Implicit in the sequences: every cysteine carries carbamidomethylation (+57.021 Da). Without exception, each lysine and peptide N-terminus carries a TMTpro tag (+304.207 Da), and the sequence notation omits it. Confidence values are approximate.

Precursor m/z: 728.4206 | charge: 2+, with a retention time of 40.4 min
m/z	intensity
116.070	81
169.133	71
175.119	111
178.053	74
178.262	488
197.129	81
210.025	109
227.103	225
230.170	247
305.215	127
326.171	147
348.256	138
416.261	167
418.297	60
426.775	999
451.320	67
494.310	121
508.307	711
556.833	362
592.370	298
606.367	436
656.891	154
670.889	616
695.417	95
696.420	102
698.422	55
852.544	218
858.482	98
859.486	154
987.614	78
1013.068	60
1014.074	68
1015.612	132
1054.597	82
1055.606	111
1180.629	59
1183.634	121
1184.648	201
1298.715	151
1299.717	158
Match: KDYPVEP
Estimated confidence: 0.95
Modifications: only the fixed ones
Chemical formula: C55[13C]14H108N10[15N]4O19
Calculated monoisotopic mass: 1454.8266 Da
Error: +0.0 ppm
Intensity explained: 31%
Bonds covered: 5 of 6
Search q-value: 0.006
Precursor neutral mass: 1454.827 Da
Peak assignments: y_1 116.070, b_2 852.544, b_3 1015.612, b_4++ 556.833, b_5++ 606.367, b_6++ 670.889, y_2-H2O 227.103, y_3-H2O 326.171, a_3 987.614, whole tag 305.215

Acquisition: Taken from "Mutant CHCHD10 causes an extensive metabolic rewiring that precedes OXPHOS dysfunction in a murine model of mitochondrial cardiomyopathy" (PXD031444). The origin of the sample is Mus musculus. Sample details: material: heart. Proteins were proteolysed with trypsin. Fragmentation by HCD; spectra measured on Orbitrap Fusion Lumos.